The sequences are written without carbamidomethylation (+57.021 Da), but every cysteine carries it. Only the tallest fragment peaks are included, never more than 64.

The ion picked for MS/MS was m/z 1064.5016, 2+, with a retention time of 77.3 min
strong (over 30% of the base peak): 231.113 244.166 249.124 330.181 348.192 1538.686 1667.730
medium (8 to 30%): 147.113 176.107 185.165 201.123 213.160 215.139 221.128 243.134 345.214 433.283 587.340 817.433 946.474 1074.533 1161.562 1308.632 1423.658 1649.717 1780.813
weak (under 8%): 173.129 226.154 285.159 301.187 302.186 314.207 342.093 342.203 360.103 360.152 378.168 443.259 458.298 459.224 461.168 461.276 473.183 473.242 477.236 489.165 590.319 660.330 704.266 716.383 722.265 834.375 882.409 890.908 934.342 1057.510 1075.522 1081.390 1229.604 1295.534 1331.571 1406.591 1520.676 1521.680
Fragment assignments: {"147.113": "y1 +K", "244.166": "y2 +P", "345.214": "y3 +T", "458.298": "y4 +L", "587.340": "y5 +E", "716.383": "y6 +E", "817.433": "y7 +T", "946.474": "y8 +E", "1074.533": "y9 +Q", "1161.562": "y10 +S", "1308.632": "y11 +F", "1423.658": "y12 +D", "1538.686": "y13 +N(deam)", "1667.730": "y14 +E", "834.375": "y14^2+", "1780.813": "y15 +L", "890.908": "y15^2+", "249.124": "b2 +FT", "348.192": "b3 +V", "461.276": "b4 +L", "590.319": "b5 +E", "226.154": "y2-18", "1057.510": "y9-17", "1520.676": "y13-18", "1649.717": "y14-18", "231.113": "b2-18", "330.181": "b3-18", "221.128": "a2", "433.283": "a4", "173.129": "int(TV-28)", "185.165": "int(VL-28)", "201.123": "int(TV)", "213.160": "int(VL)", "215.139": "int(LT)", "243.134": "int(LE)", "314.207": "int(TVL)", "342.093": "int(EN(deam)D-18)", "342.203": "int(VLE)", "360.103": "int(EN(deam)D)"}
Candidate: FTVLEN(deam)DFSQETEELTPK - 99%
Molecular formula: C94H142N20O36
Calculated monoisotopic mass: 2126.9896 Da
Precursor error: -0.4 ppm
Backbone bonds with an ion: 16 of 17
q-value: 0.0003
Precursor neutral mass: 2126.989 Da
Residues the ladder does not order: F1-T2

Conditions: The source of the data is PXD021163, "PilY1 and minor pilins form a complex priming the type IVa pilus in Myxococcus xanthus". The sample is from Myxococcus xanthus DK 1622. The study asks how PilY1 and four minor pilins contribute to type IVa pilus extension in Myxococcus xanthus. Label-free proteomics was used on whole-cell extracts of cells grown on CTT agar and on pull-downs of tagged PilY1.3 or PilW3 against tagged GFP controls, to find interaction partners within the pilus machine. Conditions of this sample: strain: DK1622 derivative. Protease: trypsin. Acquisition was done on Q Exactive.